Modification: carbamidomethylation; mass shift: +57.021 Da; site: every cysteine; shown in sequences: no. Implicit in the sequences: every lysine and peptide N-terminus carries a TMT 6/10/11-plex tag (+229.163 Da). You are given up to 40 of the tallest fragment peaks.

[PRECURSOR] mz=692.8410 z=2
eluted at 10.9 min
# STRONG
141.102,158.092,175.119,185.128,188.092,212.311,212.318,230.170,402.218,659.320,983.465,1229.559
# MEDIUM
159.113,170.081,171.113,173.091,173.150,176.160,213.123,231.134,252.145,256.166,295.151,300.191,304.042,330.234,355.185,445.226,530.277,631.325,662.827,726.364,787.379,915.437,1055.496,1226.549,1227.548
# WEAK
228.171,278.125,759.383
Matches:
  GDQEQQGTHR	secure
PTMs: only the fixed ones; Molecular formula: C52[13C]4H90N19[15N]O21; Theoretical neutral mass: 1383.6694 Da; Precursor error: -1.4 ppm; Matched intensity: 43%; Cleavages seen: 6 of 9; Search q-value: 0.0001; Neutral mass: 1383.667 Da; Order not shown by the fragments: G1-D2, G7-H9
Assignments:
- 175.119: y1
- 726.364: y6
- 983.465: y8
- 402.218: b2
- 530.277: b3
- 659.320: b4
- 787.379: b5
- 915.437: b6
- 158.092: y1-17
- 295.151: y2-17
- 1055.496: b8-18
- 631.325: a4
- 759.383: a5
- 230.170: cleaved tag

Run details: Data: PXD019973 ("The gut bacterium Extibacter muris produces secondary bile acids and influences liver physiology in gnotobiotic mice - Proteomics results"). The sample derives from Mus musculus. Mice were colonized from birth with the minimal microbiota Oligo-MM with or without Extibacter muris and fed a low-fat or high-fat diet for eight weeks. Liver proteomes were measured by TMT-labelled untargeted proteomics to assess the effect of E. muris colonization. The sample: material: liver. Digestion of the proteins employed trypsin. Instrument = Q Exactive HF.